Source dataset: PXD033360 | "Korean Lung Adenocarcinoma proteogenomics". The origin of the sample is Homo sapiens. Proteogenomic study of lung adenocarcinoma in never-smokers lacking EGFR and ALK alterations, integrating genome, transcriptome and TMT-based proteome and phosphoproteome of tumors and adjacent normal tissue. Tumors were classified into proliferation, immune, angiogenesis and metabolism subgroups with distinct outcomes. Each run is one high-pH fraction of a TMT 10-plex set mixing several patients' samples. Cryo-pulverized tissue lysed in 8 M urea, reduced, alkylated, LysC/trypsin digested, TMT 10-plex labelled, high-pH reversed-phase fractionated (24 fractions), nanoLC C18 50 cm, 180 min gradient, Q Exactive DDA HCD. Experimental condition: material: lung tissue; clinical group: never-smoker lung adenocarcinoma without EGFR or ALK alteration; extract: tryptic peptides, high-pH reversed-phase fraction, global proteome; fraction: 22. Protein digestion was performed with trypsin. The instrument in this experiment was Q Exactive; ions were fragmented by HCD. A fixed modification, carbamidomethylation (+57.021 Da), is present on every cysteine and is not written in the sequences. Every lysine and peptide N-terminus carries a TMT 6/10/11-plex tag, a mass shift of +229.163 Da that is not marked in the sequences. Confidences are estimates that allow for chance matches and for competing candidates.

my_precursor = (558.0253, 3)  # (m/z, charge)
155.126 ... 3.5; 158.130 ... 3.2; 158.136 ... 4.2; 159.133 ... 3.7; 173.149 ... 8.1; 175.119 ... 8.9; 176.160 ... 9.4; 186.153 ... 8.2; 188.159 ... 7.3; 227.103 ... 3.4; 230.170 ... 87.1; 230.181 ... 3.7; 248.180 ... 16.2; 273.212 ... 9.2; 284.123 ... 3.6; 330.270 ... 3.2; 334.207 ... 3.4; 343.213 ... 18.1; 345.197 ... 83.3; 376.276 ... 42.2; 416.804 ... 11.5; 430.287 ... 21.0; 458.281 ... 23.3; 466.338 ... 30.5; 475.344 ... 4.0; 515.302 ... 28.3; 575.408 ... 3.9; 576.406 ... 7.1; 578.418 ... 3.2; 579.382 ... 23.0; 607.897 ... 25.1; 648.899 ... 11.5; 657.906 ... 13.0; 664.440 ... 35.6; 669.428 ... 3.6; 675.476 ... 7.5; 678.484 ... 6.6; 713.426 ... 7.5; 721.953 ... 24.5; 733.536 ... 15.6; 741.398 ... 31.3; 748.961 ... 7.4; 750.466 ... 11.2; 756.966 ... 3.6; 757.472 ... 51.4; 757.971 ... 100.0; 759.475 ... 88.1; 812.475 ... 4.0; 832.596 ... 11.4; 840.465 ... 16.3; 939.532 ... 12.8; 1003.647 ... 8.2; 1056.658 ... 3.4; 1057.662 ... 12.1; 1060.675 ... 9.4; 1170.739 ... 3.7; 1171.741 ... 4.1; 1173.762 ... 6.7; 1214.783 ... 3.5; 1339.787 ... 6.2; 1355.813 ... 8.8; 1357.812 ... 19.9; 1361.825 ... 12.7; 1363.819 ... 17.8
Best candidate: DIGPEVVKK (confidence 99%)
Modifications: only the fixed ones
Monoisotopic mass: 1671.0539 Da
Error: +0.1 ppm
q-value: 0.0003
Protein's organism: Homo sapiens
Neutral mass: 1671.054 Da
Order not shown by the fragments: P4-E5
Identified fragments: {"cleaved tag": 230.17, "b1": 345.20, "y1": 376.28, "y8++": 664.44, "b5": 741.40, "y4++": 466.34, "b3": 515.30, "y7++": 607.90, "b2": 458.28, "y6++": 579.38, "a2": 430.29, "b6": 840.47, "y2": 733.54, "b7": 939.53, "y3++": 416.80, "b8++": 648.90, "y3": 832.60, "a6": 812.48, "internal GPE": 284.12, "y7": 1214.78}